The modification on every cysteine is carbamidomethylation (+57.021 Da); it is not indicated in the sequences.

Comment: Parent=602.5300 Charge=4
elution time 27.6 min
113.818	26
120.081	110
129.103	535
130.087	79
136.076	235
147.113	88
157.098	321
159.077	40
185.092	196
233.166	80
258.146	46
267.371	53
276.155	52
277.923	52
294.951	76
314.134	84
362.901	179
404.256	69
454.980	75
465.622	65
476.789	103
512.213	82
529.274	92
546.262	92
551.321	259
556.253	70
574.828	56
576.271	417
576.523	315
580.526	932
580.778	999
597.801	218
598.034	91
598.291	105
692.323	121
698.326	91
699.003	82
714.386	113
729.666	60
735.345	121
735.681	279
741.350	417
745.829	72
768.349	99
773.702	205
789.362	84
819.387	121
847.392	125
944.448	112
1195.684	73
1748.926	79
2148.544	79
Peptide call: SPEEQAKTYKDEGN(deam)DYFKEK
P(correct): 75%
Next best: SPEEQ(deam)AKTYKDEGNDYFKEK, probability 10%
Observed mass: 2406.091 Da
Matched peaks for the leading candidate:
mz,ion
580.78,y19++++
129.10,y1-H2O
157.10,a2
551.32,y4
136.08,imm Y
185.09,b2
714.39,y5
944.45,y7
120.08,imm F
598.03,p-H2O++++
147.11,y1
314.13,b3
130.09,y1-NH3
404.26,y3
276.16,y2
258.15,y2-H2O

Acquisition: The analysed material came from Homo sapiens. Proteolysis: trypsin. Acquired with HCD fragmentation.